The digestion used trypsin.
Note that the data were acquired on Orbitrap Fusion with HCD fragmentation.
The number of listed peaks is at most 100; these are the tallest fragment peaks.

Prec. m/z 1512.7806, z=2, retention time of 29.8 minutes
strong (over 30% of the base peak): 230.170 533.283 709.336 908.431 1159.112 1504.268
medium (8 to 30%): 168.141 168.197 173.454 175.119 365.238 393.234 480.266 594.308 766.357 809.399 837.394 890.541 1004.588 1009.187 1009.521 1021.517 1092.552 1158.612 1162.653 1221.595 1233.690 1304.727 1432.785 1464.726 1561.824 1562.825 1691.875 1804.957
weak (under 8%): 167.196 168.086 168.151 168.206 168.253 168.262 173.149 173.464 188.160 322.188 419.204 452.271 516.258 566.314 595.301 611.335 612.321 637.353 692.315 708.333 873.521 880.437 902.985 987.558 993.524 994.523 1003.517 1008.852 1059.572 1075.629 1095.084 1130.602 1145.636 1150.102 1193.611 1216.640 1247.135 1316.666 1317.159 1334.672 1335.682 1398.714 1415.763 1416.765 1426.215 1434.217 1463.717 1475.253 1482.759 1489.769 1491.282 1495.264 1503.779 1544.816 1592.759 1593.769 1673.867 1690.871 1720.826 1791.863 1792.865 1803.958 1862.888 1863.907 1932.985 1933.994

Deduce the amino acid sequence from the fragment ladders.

At charge 2+, a precursor m/z of 1512.7806 gives a neutral mass of 3023.547 Da.

Reading the y ions from the C-terminus, with water plus a proton (19.018) as the start:
y1 175.119: +156.101 = R
y2 322.188: +147.069 = F
y4 533.283: +211.095 = a mass that would fit N + P
y5 890.541: +357.258 = K(+229.16)
y6 1004.588: +114.047 = N
y7 1075.629: +71.041 = A
y8 1162.653: +87.024 = S
y9 1233.690: +71.037 = A
y10 1304.727: +71.037 = A
y11 1432.785: +128.058 = Q
y12 1561.824: +129.039 = E
y13 1690.871: +129.047 = E
y14 1803.958: +113.087 = L/I
y15 1932.985: +129.027 = E
MH+ exceeds the last y ion by 1091.57, corresponding to a stretch that the mass alone does not identify

With a proton (1.007) as the starting point, the b ladder from the N-terminus reads:
b1 393.234: +392.227 = Y with the terminal +229.16
b2 480.266: +87.032 = S
b3 594.308: +114.042 = N
b4 709.336: +115.028 = D
b5 766.357: +57.021 = G
b6 837.394: +71.037 = A
b7 908.431: +71.037 = A
b8 1021.517: +113.086 = L/I
b9 1092.552: +71.035 = A
b10 1221.595: +129.043 = E
b11 1334.672: +113.077 = L/I
b12 1463.717: +129.045 = E
b13 1592.759: +129.042 = E
b14 1720.826: +128.067 = Q
b15 1791.863: +71.037 = A
b16 1862.888: +71.025 = A

Result: [+229.1629]-YSNDGAALAELEEQAASANK[+229.1629]<gap 211.095>FR, incomplete where a mass is shown. I and L are not distinguished.

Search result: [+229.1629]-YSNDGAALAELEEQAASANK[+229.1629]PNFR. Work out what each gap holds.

The gap of 211.095 is PN, calculated 211.096.
Whole peptide: calculated 3023.535 Da, measured 3023.547.

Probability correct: 0.99
What each peak is:
175.12 y1
230.17 intact tag
322.19 y2
365.24 a1
393.23 b1
419.20 y3-NH3
452.27 a2
480.27 b2
516.26 y4-NH3
533.28 y4
566.31 a3
594.31 b3
692.32 b4-NH3
709.34 b4
766.36 b5
809.40 a6
837.39 b6
873.52 y5-NH3
880.44 a7
890.54 y5
908.43 b7
987.56 y6-NH3
993.52 y16-H2O++
1004.59 y6
1021.52 b8
1075.63 y7
1092.55 b9
1145.64 y8-NH3
1150.10 y20-NH3++
1158.61 y20++
1159.11 y20++ iso1
1162.65 y8
1221.60 b10
1233.69 y9
1304.73 y10
1316.67 y23++
1317.16 y23++ iso1
1334.67 b11
1335.68 b11 iso1
1415.76 y11-NH3
1416.77 y11-NH3 iso1
1432.79 y11
1463.72 b12
1464.73 b12 iso1
1503.78 precursor-H2O++
1504.27 precursor-NH3++
1561.82 y12
1562.83 y12 iso1
1592.76 b13
1593.77 b13 iso1
1690.87 y13
1691.88 y13 iso1
1720.83 b14
1791.86 b15
1792.87 b15 iso1
1803.96 y14
1804.96 y14 iso1
1862.89 b16
1932.99 y15
1933.99 y15 iso1